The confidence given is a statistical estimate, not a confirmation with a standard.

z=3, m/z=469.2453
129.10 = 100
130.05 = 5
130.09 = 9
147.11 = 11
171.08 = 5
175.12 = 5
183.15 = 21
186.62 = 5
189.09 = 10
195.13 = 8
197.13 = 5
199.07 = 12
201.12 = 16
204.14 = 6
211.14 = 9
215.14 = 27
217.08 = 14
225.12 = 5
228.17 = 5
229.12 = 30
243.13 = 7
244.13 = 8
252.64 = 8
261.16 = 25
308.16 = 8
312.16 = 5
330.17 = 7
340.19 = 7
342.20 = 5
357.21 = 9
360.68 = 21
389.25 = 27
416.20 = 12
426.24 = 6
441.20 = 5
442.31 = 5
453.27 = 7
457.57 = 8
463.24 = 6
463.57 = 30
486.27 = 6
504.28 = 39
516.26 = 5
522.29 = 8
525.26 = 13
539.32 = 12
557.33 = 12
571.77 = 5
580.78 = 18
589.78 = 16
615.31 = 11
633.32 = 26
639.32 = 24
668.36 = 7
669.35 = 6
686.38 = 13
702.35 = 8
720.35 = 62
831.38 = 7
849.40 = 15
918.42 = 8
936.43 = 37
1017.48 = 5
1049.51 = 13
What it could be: no reliable match

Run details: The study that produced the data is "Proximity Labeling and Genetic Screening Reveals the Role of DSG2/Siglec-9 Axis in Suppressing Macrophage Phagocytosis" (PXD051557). Sample: Homo sapiens. Digestion: trypsin. Fragment spectra were generated by HCD and measured on Q Exactive.